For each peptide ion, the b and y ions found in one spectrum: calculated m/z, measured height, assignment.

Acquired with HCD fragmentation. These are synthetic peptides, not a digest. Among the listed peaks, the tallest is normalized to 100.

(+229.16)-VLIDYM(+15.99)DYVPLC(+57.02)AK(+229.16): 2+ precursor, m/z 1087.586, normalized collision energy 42
- 329.2386 : 100.0 b1
- 376.2757 : 29.0 y1
- 442.3227 : 72.0 b2
- 447.3128 : 20.0 y2
- 555.4067 : 20.0 b3
- 607.3435 : 21.0 y3
- 670.4337 : 54.0 b4
- 720.4276 : 5.0 y4
- 817.4803 : 47.0 y5
- 833.4970 : 8.0 b5
- 916.5488 : 6.0 y6
- 1079.6121 : 2.0 y7
- 1095.5593 : 3.0 b7
- 1194.6390 : 5.0 y8

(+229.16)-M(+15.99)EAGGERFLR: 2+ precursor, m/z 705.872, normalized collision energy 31
- 175.1190 : 100.0 y1
- 288.2030 : 8.0 y2
- 377.2056 : 15.0 b1
- 435.2714 : 29.0 y3
- 453.2512 : 18.0 y8^2+
- 488.7396 : 5.0 b7^2+
- 506.2482 : 33.0 b2
- 517.7725 : 7.0 y9^2+
- 562.2738 : 4.0 b8^2+
- 577.2853 : 7.0 b3
- 591.3726 : 54.0 y4
- 618.8159 : 23.0 b9^2+
- 634.3068 : 4.0 b4
- 777.4366 : 5.0 y6
- 820.3708 : 32.0 b6
- 834.4581 : 11.0 y7
- 905.4952 : 54.0 y8
- 976.4719 : 7.0 b7
- 1034.5377 : 26.0 y9
- 1236.6244 : 41.0 b9

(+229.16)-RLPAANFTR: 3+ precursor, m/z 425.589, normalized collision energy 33
- 175.1190 : 66.0 y1
- 193.6393 : 60.0 b1^2+
- 212.1212 : 2.0 y3^2+
- 250.1813 : 9.0 b2^2+
- 269.1426 : 1.0 y4^2+
- 276.1666 : 14.0 y2
- 298.7077 : 5.0 b3^2+
- 304.6612 : 2.0 y5^2+
- 334.2263 : 13.0 b4^2+
- 369.7448 : 14.0 b5^2+
- 386.2713 : 10.0 b1
- 388.7061 : 13.0 y7^2+
- 423.2350 : 27.0 y3
- 426.7663 : 100.0 b6^2+
- 445.2481 : 2.0 y8^2+
- 500.3005 : 38.0 b7^2+
- 537.2780 : 35.0 y4
- 550.8243 : 21.0 b8^2+
- 608.3151 : 37.0 y5
- 667.4453 : 1.0 b4
- 679.3522 : 15.0 y6
- 738.4824 : 2.0 b5
- 776.4050 : 19.0 y7
- 852.5253 : 7.0 b6
- 889.4890 : 3.0 y8

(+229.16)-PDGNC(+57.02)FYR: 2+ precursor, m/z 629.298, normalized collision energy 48
- 175.1190 : 100.0 y1
- 338.1823 : 14.0 y2
- 442.2499 : 49.0 b2
- 485.2507 : 6.0 y3
- 499.2714 : 20.0 b3
- 613.3143 : 51.0 b4
- 645.2814 : 7.0 y4
- 773.3450 : 14.0 b5
- 816.3458 : 43.0 y6
- 931.3727 : 4.0 y7

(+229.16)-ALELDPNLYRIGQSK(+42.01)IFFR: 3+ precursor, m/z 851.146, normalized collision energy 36
- 175.1190 : 7.0 y1
- 301.2073 : 8.0 b1
- 322.1874 : 2.0 y2
- 414.2914 : 5.0 b2
- 469.2558 : 2.0 y3
- 543.3340 : 10.0 b3
- 656.4180 : 5.0 b4
- 707.8983 : 2.0 b10^2+
- 728.9066 : 1.0 y11^2+
- 752.4454 : 1.0 y5
- 771.4450 : 49.0 b5
- 839.4774 : 2.0 y6
- 890.9965 : 100.0 y14^2+
- 900.4963 : 3.0 b14^2+
- 967.5359 : 1.0 y7
- 982.5406 : 3.0 b7
- 985.5491 : 4.0 b15^2+
- 1005.0520 : 1.0 y16^2+
- 1024.5575 : 7.0 y8
- 1042.0911 : 2.0 b16^2+
- 1069.5732 : 1.0 y17^2+
- 1095.6248 : 1.0 b8
- 1115.6252 : 1.0 b17^2+
- 1126.1154 : 3.0 y18^2+
- 1137.6415 : 5.0 y9
- 1189.1595 : 1.0 b18^2+

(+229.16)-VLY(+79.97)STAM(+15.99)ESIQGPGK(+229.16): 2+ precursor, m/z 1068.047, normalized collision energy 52
- 329.2386 : 100.0 b1
- 376.2757 : 19.0 y1
- 433.2972 : 6.0 y2
- 442.3227 : 57.0 b2
- 530.3500 : 19.0 y3
- 587.3714 : 23.0 y4
- 685.3524 : 17.0 b3
- 715.4300 : 3.0 y5
- 772.3844 : 7.0 b4
- 873.4321 : 5.0 b5
- 944.4692 : 2.0 b6

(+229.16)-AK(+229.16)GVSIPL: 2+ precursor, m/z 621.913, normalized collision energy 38
- 229.1547 : 75.0 y2
- 301.2073 : 2.0 b1
- 342.2387 : 1.0 y3
- 407.7812 : 18.0 b4^2+
- 451.2972 : 100.0 b5^2+
- 507.8392 : 35.0 b6^2+
- 556.3656 : 1.0 b7^2+
- 658.4652 : 1.0 b2
- 715.4867 : 2.0 b3
- 814.5551 : 4.0 b4
- 901.5871 : 12.0 b5
- 1014.6712 : 5.0 b6

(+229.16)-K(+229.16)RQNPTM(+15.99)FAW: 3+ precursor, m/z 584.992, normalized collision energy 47
- 205.0972 : 65.0 y1
- 276.1343 : 16.2 y2
- 294.2177 : 3.8 b1^2+
- 372.2682 : 13.7 b2^2+
- 436.2975 : 15.0 b3^2+
- 493.3190 : 70.0 b4^2+
- 541.8454 : 41.3 b5^2+
- 587.4281 : 8.8 b1
- 592.3692 : 100.0 b6^2+
- 665.8869 : 8.8 b7^2+
- 871.5878 : 5.0 b3

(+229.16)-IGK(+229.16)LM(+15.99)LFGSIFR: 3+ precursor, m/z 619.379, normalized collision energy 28
- 175.1190 : 100.0 y1
- 322.1874 : 9.0 y2
- 343.2543 : 48.0 b1
- 379.2704 : 26.0 b3^2+
- 400.2757 : 5.0 b2
- 435.8125 : 35.0 b4^2+
- 509.3302 : 36.0 b5^2+
- 565.8722 : 33.0 b6^2+
- 579.3250 : 26.0 y5
- 639.4064 : 18.0 b7^2+
- 667.9172 : 16.0 b8^2+
- 711.4332 : 67.0 b9^2+
- 726.3933 : 33.0 y6
- 757.4418 : 59.0 y11^2+
- 767.9752 : 38.0 b10^2+
- 839.4774 : 24.0 y7
- 841.5094 : 62.0 b11^2+
- 1099.5969 : 7.0 y9

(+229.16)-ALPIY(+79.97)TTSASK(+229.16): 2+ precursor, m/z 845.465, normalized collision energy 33
- 301.2073 : 52.0 b1
- 376.2757 : 10.0 y1
- 414.2914 : 100.0 b2
- 463.3078 : 12.0 y2
- 511.3441 : 2.0 b3
- 534.3448 : 7.0 y3
- 621.3769 : 7.0 y4
- 624.4282 : 5.0 b4
- 638.8230 : 11.0 y9^2+
- 695.3651 : 4.0 y10^2+
- 722.4246 : 5.0 y5
- 823.4723 : 10.0 y6
- 867.4579 : 2.0 b5
- 968.5056 : 1.0 b6
- 1066.5020 : 5.0 y7
- 1179.5859 : 2.0 y8
- 1276.6388 : 36.0 y9
- 1389.7228 : 5.0 y10

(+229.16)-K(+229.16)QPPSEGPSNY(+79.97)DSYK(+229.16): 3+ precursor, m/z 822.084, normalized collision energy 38
- 294.2177 : 23.0 b1^2+
- 358.2470 : 100.0 b2^2+
- 376.2757 : 70.0 y1
- 406.7733 : 30.0 b3^2+
- 498.8158 : 29.0 b5^2+
- 539.3391 : 33.0 y2
- 549.7390 : 3.0 y6^2+
- 563.3370 : 67.0 b6^2+
- 587.4281 : 60.0 b1
- 591.8478 : 59.0 b7^2+
- 626.3711 : 91.0 y3
- 640.3741 : 9.0 b8^2+
- 641.7814 : 22.0 y8^2+
- 670.2921 : 5.0 y9^2+
- 683.8902 : 22.0 b9^2+
- 715.4867 : 81.0 b2
- 740.9116 : 25.0 b10^2+
- 741.3980 : 58.0 y4
- 862.4265 : 7.0 b11^2+
- 875.3821 : 31.0 y13^2+
- 919.9399 : 12.0 b12^2+
- 984.4277 : 19.0 y5
- 996.6243 : 7.0 b5
- 1098.4706 : 12.0 y6
- 1125.6669 : 16.0 b6
- 1182.6884 : 15.0 b7
- 1185.5027 : 16.0 y7
- 1282.5554 : 7.0 y8
- 1339.5769 : 13.0 y9
- 1555.6515 : 4.0 y11
- 1749.7571 : 4.0 y13

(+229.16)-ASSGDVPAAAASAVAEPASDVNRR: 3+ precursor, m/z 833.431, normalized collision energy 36
- 175.1190 : 19.0 y1
- 272.6693 : 47.0 y4^2+
- 301.2073 : 8.0 b1
- 330.1828 : 4.0 y5^2+
- 373.6988 : 6.0 y6^2+
- 388.2393 : 4.0 b2
- 457.7427 : 93.0 y8^2+
- 522.2651 : 7.0 y9^2+
- 544.3314 : 5.0 y4
- 557.7836 : 14.0 y10^2+
- 607.3178 : 5.0 y11^2+
- 647.3198 : 78.0 b5
- 686.3524 : 5.0 y13^2+
- 746.3904 : 100.0 y6
- 828.4266 : 5.0 y17^2+
- 876.9519 : 30.0 y18^2+
- 914.4802 : 34.0 y8
- 926.4872 : 49.0 y19^2+
- 985.5152 : 15.0 b9
- 1056.0275 : 6.0 y22^2+
- 1056.5522 : 15.0 b10
- 1099.5435 : 13.0 y23^2+
- 1114.5599 : 19.0 y10
- 1127.5895 : 6.0 b11
- 1162.5876 : 13.0 b23^2+
- 1214.6215 : 5.0 b12
- 1285.6586 : 6.0 b13
- 1584.8088 : 7.0 y16

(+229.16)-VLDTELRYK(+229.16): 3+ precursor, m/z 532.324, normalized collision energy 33
- 270.1732 : 1.0 y2^2+
- 329.2386 : 12.0 b1
- 348.2237 : 2.0 y3^2+
- 376.2757 : 15.0 y1
- 404.7657 : 100.0 y4^2+
- 442.3227 : 5.0 b2
- 519.8109 : 96.0 y6^2+
- 528.8162 : 8.0 b7^2+
- 539.3391 : 26.0 y2
- 557.3496 : 63.0 b3
- 577.3243 : 3.0 y7^2+
- 633.8664 : 7.0 y8^2+
- 658.3973 : 7.0 b4
- 787.4399 : 26.0 b5
- 900.5240 : 1.0 b6

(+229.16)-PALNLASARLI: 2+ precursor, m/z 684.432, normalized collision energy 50
- 132.1019 : 4.0 y1
- 245.1860 : 7.0 y2
- 327.2230 : 11.0 b1
- 398.2601 : 72.0 b2
- 401.2871 : 8.0 y3
- 472.3242 : 7.0 y4
- 511.3441 : 41.0 b3
- 559.3562 : 5.0 y5
- 562.3429 : 2.0 b9^2+
- 625.3871 : 100.0 b4
- 630.3933 : 7.0 y6
- 738.4711 : 23.0 b5
- 743.4774 : 4.0 y7
- 809.5082 : 10.0 b6
- 857.5203 : 4.0 y8
- 896.5403 : 4.0 b7
- 967.5774 : 3.0 b8
- 970.6044 : 2.0 y9
- 1041.6415 : 2.0 y10